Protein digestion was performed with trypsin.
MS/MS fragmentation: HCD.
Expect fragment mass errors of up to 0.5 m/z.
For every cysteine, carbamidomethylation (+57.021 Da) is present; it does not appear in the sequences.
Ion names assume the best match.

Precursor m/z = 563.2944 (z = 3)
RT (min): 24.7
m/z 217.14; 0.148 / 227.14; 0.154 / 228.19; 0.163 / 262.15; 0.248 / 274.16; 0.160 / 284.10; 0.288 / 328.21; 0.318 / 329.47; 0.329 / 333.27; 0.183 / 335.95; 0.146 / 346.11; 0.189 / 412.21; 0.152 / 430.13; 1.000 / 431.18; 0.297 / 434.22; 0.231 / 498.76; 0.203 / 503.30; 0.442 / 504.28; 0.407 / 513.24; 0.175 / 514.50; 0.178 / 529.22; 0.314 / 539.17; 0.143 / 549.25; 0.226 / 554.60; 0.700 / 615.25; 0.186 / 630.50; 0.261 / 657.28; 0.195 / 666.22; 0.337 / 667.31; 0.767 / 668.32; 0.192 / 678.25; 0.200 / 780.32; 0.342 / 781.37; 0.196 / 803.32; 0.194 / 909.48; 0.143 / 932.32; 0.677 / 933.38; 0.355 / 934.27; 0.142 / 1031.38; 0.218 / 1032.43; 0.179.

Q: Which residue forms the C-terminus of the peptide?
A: Lysine (K)

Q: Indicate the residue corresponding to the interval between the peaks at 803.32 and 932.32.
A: The gap is 129.00, which matches glutamate (E), residue mass 129.04.

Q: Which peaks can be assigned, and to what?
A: 430.13 -> y4; 932.32 -> b8; 933.38 -> b8 isotope; 529.22 -> y5; 431.18 -> y4 isotope; 262.15 -> y2; 434.22 -> y8-H2O++; 1031.38 -> b9; 678.25 -> b12++; 657.28 -> y6; 803.32 -> b7; 615.25 -> b5; 1032.43 -> b9 isotope; 412.21 -> y4-H2O

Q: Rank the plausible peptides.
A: IERDTMGEVKVPADK (prob. 0.99)

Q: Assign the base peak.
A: The peak at m/z 430.13 comes from y4, that is, the last 4 residues (PADK), charge 1+.

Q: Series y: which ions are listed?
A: y2, y4, y5 and y6.